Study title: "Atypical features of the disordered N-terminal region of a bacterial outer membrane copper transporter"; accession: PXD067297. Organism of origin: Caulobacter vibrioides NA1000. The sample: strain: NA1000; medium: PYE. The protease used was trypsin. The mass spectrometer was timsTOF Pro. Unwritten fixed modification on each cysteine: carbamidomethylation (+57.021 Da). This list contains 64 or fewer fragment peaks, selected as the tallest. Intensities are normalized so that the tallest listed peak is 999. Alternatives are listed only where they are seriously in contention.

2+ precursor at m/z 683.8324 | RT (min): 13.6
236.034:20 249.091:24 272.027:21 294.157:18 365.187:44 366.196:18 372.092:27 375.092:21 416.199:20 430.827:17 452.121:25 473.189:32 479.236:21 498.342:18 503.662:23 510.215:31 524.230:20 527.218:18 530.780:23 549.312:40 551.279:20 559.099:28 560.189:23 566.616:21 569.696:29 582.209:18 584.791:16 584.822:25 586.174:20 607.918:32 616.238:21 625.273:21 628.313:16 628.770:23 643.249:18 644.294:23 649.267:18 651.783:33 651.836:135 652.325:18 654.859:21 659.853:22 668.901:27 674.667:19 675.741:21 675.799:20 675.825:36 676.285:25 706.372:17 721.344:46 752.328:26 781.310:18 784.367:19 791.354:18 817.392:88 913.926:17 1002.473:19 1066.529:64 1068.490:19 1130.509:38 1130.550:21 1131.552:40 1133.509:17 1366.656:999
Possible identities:
1. HVGAGGAPSPM[+15.9949]VDR (90%)
PTMs: oxidation on M11
Elemental formula: C56H91N19O19S
Share of listed intensity explained: 53%
Organism: Caulobacter vibrioides
Interpreted peaks: 294.157 [b3], 365.187 [b4], 479.236 [b6], 651.836 [p-64(2+)], 817.392 [y7], 1002.473 [y10], 1066.529 [y12-64], 1130.509 [y12], 1366.656 [p]